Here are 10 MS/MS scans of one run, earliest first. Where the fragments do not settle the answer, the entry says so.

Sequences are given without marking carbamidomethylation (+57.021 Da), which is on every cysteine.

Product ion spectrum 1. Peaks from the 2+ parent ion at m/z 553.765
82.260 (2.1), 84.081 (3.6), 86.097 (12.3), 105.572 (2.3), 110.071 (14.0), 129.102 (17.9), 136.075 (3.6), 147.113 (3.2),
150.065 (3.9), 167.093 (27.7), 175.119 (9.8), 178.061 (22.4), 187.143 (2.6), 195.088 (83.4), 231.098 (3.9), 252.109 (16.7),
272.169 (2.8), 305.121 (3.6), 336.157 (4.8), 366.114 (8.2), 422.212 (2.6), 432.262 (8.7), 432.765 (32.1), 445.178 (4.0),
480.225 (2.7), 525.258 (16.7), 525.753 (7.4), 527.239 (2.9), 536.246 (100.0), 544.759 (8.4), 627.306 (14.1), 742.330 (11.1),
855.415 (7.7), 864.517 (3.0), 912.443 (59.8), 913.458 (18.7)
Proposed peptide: GHGLDTSTYR (near certain, 98%)
Theoretical neutral mass: 1105.5152 Da
Intensity explained: 52%
Bond coverage: 6 of 9
Ions assigned:
ion	m/z
imm L/I	86.10
imm H	110.07
imm Y	136.08
a2	167.09
y1	175.12
b2	195.09
b3	252.11
b5	480.23
y9^2	525.26
precursor-18^2	544.76
y5	627.31
y6	742.33
y7	855.42
y8	912.44

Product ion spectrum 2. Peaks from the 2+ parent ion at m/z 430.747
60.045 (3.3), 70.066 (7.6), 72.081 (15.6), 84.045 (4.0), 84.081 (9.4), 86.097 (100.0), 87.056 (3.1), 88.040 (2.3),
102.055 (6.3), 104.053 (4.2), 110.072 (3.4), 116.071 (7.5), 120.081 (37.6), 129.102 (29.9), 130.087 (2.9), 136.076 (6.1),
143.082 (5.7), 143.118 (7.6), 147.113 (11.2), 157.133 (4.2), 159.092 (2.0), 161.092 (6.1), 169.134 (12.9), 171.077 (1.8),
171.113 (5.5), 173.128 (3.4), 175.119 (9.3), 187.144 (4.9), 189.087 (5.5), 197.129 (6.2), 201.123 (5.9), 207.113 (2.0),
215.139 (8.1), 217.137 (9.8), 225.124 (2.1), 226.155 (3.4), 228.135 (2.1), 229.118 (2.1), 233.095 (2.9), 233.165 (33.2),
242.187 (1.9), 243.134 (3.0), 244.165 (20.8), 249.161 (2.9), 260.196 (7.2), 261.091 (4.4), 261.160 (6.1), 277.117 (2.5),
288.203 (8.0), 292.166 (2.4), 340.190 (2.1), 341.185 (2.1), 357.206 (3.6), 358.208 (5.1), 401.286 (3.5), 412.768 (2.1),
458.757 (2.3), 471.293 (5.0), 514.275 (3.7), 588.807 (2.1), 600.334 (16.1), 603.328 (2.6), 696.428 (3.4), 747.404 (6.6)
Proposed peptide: LFEINPK (very likely, 95%)
Theoretical neutral mass: 859.4804 Da
Intensity explained: 63%
Bond coverage: 6 of 6
Ions assigned:
ion	m/z
imm P	70.07
imm E-18	84.05
imm K-17	84.08
imm L/I	86.10
imm N	87.06
imm E	102.06
imm F	120.08
y1-18	129.10
y1-17	130.09
y1	147.11
internal-EI-28	215.14
internal-EI-18	225.12
y2-18	226.16
internal-IN	228.14
a2	233.17
internal-EI	243.13
y2	244.17
b2	261.16
internal-FE	277.12
y3-17	341.19
y3	358.21
y4	471.29
y5	600.33
y6	747.40

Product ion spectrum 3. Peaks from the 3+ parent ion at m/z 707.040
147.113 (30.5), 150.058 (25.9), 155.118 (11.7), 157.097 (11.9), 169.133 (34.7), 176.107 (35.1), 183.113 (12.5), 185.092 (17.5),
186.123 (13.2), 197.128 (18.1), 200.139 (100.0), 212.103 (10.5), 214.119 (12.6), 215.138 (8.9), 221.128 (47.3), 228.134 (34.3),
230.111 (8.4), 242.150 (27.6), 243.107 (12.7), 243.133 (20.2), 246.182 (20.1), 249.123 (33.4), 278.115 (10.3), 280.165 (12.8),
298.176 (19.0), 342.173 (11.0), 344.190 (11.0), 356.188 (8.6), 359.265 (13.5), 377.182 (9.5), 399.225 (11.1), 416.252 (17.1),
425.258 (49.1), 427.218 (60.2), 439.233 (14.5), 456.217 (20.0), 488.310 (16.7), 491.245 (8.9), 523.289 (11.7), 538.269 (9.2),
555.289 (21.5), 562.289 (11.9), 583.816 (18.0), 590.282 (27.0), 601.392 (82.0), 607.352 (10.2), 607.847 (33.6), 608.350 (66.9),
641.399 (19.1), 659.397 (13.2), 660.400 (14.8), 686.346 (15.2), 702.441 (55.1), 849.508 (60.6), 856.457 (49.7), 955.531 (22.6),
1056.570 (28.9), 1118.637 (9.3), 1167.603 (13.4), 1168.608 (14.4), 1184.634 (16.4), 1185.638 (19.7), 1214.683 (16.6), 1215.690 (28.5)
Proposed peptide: not identified

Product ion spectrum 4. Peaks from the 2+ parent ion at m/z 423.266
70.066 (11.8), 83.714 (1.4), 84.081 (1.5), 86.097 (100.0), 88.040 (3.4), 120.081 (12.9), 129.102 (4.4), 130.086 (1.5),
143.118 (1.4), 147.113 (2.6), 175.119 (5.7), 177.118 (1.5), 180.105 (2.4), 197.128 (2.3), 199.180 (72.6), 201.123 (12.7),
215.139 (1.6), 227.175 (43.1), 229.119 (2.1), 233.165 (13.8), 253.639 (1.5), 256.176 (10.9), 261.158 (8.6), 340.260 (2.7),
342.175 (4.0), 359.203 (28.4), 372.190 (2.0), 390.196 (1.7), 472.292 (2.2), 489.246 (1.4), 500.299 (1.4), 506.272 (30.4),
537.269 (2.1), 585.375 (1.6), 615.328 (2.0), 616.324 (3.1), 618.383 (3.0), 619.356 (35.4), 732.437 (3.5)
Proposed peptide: LLIFPSR (likely, 80%)
Ions assigned:
ion	m/z
imm P	70.07
imm L/I	86.10
imm F	120.08
y1	175.12
a2	199.18
b2	227.18
y4^2	253.64
b3	340.26
y3-17	342.18
y3	359.20
y4-17	489.25
y4	506.27
y5	619.36
y6	732.44
Likely also present: RVPFDLFENK/3 at m/z 422.23, with y1 147.11, b2 256.18, y2 261.16, y3 390.20, b4 500.30, y4 537.27, b5 615.33

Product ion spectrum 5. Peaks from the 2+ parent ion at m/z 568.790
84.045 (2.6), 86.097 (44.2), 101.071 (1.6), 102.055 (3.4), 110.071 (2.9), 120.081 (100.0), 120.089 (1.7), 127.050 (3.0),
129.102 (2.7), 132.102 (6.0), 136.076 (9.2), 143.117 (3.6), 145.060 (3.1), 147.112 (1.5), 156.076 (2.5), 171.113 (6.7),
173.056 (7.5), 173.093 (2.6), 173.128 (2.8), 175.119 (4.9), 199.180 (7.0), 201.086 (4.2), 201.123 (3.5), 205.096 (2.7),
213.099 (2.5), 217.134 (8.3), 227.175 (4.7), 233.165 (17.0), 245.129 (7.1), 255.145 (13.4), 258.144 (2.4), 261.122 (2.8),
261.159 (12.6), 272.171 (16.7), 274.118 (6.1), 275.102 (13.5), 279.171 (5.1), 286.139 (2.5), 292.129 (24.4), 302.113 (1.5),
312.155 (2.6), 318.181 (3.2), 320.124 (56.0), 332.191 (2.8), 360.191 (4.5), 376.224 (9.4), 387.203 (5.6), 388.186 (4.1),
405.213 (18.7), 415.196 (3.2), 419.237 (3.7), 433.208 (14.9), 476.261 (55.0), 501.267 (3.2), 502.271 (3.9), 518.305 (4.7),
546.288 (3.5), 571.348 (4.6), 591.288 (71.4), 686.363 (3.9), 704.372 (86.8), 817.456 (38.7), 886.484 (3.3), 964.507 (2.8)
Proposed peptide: no confident match

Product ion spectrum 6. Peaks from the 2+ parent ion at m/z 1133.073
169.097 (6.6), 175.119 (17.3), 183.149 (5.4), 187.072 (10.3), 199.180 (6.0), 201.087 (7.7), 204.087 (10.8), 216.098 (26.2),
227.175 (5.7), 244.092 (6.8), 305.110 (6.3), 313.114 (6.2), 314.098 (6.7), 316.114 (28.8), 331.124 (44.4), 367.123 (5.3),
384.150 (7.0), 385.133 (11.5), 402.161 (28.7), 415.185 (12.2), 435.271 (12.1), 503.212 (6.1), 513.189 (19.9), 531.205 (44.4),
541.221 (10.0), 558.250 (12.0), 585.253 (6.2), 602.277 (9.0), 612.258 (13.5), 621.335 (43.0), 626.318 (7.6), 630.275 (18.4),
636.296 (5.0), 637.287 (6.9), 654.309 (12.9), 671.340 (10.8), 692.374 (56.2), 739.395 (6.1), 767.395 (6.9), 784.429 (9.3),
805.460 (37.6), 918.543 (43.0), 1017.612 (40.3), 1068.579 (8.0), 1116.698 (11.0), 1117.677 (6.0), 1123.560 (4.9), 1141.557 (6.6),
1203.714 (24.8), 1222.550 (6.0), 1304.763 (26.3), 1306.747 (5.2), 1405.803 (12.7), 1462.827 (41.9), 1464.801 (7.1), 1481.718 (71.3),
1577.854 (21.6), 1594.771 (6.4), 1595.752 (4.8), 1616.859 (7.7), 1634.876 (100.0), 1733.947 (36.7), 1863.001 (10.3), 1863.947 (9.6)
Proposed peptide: SQDAEVGDGTTSVVLLAGEFLR as its M+1 isotope (very likely, 90%)
Theoretical neutral mass: 2263.1332 Da
Intensity explained: 76%
Bond coverage: 17 of 21
Ions assigned:
ion	m/z
y1	175.12
internal-DA	187.07
internal-LL-28	199.18
internal-AE	201.09
b2	216.10
internal-LL	227.18
internal-QD	244.09
b3-18	313.11
b3-17	314.10
internal-DAE	316.11
b3	331.12
b4-18	384.15
b4-17	385.13
b4	402.16
internal-DAEV	415.19
y3	435.27
a5	503.21
b5-18	513.19
b5	531.21
a6	602.28
b6-18	612.26
y5	621.34
b6	630.28
y6	692.37
y7	805.46
y8	918.54
y9	1017.61
precursor-18^2	1123.56
y11	1203.71
y12	1304.76
y13	1405.80
y14	1462.83
y15	1577.85
y16-18	1616.86
y16	1634.88
y17	1733.95
y18	1863.00

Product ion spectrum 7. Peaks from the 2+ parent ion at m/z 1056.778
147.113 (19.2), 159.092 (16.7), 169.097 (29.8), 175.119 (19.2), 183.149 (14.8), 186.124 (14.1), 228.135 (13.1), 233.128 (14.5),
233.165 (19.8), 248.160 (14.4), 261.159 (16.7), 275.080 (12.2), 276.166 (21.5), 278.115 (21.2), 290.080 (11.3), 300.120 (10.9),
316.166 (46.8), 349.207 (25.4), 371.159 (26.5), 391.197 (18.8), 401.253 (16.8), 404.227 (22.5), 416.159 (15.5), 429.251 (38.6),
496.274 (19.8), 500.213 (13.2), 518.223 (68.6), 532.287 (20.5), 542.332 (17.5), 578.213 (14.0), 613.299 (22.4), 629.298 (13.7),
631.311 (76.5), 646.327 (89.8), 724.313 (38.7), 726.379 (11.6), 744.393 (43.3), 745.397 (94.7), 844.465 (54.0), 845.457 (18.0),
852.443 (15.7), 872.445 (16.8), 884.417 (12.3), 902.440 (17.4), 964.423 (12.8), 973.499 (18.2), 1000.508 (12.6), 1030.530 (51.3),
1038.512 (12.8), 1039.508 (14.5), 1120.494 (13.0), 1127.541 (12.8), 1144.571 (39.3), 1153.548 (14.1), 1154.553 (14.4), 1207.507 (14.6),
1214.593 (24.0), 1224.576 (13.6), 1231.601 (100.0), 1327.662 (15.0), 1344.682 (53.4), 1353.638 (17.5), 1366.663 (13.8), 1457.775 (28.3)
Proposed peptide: unassigned

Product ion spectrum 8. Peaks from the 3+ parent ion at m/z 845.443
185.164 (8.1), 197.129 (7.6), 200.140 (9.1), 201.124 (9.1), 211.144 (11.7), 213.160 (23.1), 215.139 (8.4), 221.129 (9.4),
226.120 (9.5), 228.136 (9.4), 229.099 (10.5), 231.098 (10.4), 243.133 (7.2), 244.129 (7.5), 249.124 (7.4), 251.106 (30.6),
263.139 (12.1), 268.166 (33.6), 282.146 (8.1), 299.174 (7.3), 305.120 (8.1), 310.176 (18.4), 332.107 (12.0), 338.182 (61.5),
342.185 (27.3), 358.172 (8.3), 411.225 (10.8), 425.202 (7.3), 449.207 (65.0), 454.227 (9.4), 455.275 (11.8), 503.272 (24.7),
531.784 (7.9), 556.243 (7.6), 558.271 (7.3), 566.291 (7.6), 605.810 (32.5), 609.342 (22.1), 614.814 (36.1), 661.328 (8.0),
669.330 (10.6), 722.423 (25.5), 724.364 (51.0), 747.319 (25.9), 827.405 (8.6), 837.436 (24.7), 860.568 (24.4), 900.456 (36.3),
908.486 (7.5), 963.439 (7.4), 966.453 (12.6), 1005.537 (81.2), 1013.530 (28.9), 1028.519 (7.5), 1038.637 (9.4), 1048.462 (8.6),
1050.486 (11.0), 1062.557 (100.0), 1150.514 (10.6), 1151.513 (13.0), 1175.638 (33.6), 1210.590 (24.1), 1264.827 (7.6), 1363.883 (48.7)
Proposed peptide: LPIISSCEIQSMLGPALSALDYR (very likely, 90%)
Theoretical neutral mass: 2533.2920 Da
Intensity explained: 41%
Bond coverage: 11 of 22
Ions assigned:
ion	m/z
b2	211.14
internal-GPA	226.12
internal-LGP	268.17
y2	338.18
y9^2	503.27
y10^2	531.78
y4	566.29
y6	724.36
y7	837.44
b8	900.46
y8	908.49
y9	1005.54
b9	1013.53
y10	1062.56
y11	1175.64

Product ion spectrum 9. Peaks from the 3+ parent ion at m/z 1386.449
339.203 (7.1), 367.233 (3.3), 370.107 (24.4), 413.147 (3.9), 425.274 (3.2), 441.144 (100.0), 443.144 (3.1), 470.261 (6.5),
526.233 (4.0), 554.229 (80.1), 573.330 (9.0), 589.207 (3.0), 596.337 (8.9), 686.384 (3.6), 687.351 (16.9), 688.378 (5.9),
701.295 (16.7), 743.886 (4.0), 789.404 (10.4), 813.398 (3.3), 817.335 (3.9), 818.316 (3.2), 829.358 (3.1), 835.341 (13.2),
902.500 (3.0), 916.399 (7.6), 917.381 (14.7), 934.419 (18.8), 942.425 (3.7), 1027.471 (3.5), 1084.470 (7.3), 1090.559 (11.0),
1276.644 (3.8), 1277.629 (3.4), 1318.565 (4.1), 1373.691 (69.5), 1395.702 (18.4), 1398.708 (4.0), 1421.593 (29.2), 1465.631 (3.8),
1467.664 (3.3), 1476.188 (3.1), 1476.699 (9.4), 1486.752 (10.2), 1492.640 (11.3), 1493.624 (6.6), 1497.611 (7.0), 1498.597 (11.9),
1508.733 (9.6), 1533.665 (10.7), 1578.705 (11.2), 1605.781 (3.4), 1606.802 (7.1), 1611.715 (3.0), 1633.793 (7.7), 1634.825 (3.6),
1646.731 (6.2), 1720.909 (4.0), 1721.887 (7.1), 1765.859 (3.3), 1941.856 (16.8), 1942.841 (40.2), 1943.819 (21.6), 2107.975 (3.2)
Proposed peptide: none found

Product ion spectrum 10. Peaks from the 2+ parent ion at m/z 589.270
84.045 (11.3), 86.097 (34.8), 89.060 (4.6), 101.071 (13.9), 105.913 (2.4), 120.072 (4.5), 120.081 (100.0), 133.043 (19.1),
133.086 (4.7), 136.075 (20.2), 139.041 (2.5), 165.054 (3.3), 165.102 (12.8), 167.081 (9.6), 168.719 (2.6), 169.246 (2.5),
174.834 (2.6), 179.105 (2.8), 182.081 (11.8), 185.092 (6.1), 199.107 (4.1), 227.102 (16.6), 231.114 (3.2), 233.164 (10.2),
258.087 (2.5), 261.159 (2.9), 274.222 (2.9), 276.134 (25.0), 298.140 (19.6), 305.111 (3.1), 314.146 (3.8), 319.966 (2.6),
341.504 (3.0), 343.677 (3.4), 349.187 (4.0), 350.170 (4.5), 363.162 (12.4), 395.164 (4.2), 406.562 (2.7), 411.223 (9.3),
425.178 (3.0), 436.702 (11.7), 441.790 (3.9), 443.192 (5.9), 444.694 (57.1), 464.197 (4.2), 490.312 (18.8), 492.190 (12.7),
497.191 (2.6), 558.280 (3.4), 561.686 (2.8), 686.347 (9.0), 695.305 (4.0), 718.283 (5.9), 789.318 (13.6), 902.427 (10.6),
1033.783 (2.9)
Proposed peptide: unknown

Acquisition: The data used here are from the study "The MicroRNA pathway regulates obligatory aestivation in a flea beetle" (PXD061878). The sample under study is from Psylliodes chrysocephalus. Experimental condition: material: whole body, adult females (pool of 4). The peptides come from proteins digested with trypsin. The instrument was Q Exactive, and the fragmentation method was HCD.